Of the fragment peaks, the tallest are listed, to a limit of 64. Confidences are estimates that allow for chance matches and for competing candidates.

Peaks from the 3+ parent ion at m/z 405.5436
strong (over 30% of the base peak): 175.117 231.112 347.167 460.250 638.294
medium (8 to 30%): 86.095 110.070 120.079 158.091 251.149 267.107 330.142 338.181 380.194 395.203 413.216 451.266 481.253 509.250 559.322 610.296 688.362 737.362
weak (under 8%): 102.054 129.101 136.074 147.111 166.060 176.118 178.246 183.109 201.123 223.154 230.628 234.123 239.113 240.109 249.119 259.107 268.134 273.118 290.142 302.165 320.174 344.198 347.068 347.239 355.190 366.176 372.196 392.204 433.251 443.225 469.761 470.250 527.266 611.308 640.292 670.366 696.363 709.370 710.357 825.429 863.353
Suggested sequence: EFIHEVIGDR
Certainty: 99%
Other contenders: -
Monoisotopic mass: 1213.6091 Da
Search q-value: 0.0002
Precursor neutral mass: 1213.609 Da
Order taken from the database: E1-F2
Ions assigned: 86.095 [Imm-L/I], 102.054 [a1], 110.070 [Imm-H], 120.079 [Imm-F], 158.091 [y1-NH3], 175.117 [y1], 176.118 [y1 iso1], 223.154 [internal IH-CO], 230.628 [y4^2], 239.113 [internal HE-CO], 249.119 [a2], 251.149 [internal IH], 259.107 [b2-H2O], 267.107 [internal HE], 273.118 [y2-NH3], 290.142 [y2], 330.142 [y3-NH3], 347.167 [y3], 366.176 [internal HEV], 372.196 [b3-H2O], 380.194 [internal IHE], 413.216 [y7^2], 443.225 [y4-NH3], 460.250 [y4], 469.761 [y8^2], 509.250 [b4-H2O], 527.266 [b4], 559.322 [y5], 638.294 [b5-H2O], 688.362 [y6], 737.362 [b6-H2O], 825.429 [y7]

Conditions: Yeast (Saccharomyces cerevisiae) strains expressing HA-tagged Tom40 or a Tom40-18 variant were compared with a pdr5-deletion strain carrying the empty p426-ADH vector, four replicates each. The design likely probes proteins associated with the mitochondrial outer membrane translocase Tom40. Sample conditions: organism: Saccharomyces cerevisiae. The proteins had been digested by trypsin. Peptide fragmentation: HCD.